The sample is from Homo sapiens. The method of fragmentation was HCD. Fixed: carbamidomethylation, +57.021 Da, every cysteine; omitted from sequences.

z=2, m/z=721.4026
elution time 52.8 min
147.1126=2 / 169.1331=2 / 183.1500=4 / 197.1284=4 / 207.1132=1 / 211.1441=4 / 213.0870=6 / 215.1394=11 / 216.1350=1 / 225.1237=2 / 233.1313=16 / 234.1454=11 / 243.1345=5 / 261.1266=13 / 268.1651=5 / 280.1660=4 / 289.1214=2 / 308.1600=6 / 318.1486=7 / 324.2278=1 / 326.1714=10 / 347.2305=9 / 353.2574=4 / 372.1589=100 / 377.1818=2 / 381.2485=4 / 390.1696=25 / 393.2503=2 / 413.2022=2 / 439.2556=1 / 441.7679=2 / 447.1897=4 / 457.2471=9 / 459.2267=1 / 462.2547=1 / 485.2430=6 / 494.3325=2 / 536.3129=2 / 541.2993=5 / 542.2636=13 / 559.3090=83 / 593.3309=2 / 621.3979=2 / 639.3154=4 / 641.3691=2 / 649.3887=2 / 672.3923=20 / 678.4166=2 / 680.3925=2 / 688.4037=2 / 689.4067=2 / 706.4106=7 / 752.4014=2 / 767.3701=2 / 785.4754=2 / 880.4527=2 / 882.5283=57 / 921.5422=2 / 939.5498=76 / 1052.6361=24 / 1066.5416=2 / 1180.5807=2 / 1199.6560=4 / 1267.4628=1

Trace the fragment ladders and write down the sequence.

Precursor (2+) at m/z 721.4026: neutral mass 1440.791 Da.

Here is the y series, read from the C-terminus and starting from water plus a proton (19.018):
y1 147.1126: +128.0948 = K
y2 234.1454: +87.0328 = S
y3 347.2305: +113.0851 = L/I
y4 462.2547: +115.0242 = D
y5 559.3090: +97.0543 = P
y6 672.3923: +113.0833 = L/I
y7 785.4754: +113.0831 = L/I
y8 882.5283: +97.0529 = P
y9 939.5498: +57.0215 = G
y10 1052.6361: +113.0863 = L/I
From the last y ion up to MH+: 389.16 = a gap (residues unknown)

b ladder as read from the N-terminus, with a proton (1.007) as the base:
b2 243.1345: +242.1272 = a gap that may be E + L/I, or K + N (this step gives no order)
b3 390.1696: +147.0351 = M(+15.99)

Sequence with mass gaps: <gap 242.1272>M[Oxidation]LGPLLPDLSK. L is written for L/I.

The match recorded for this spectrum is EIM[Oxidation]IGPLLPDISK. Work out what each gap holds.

EI weighs 242.127, for the gap of 242.1272.
Peptide mass: 1440.790 Da (calculated).

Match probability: 0.99
Explained peaks:
- y1, 147.1126
- internal-PL-CO, 183.1500
- internal-PL, 211.1441
- internal-PD, 213.0870
- a2, 215.1394
- y2-H2O, 216.1350
- b2-H2O, 225.1237
- internal-IM[Oxidation]-CO, 233.1313
- y2, 234.1454
- b2, 243.1345
- internal-IM[Oxidation], 261.1266
- internal-IGP, 268.1651
- internal-M[Oxidation]IG, 318.1486
- internal-PLL, 324.2278
- b3-CH4SO, 326.1714
- y3, 347.2305
- b3-H2O, 372.1589
- internal-IGPL, 381.2485
- b3, 390.1696
- internal-PDIS, 413.2022
- b4-CH4SO, 439.2556
- y8(2+), 441.7679
- y4, 462.2547
- b4-H2O, 485.2430
- y5-H2O, 541.2993
- b5-H2O, 542.2636
- y5, 559.3090
- b6-CH4SO, 593.3309
- b6-H2O, 639.3154
- internal-PLLPDI, 649.3887
- y6, 672.3923
- prec-CH4SO(2+), 689.4067
- b7-CH4SO, 706.4106
- b7-H2O, 752.4014
- y7, 785.4754
- y8, 882.5283
- y9-H2O, 921.5422
- y9, 939.5498
- y10, 1052.6361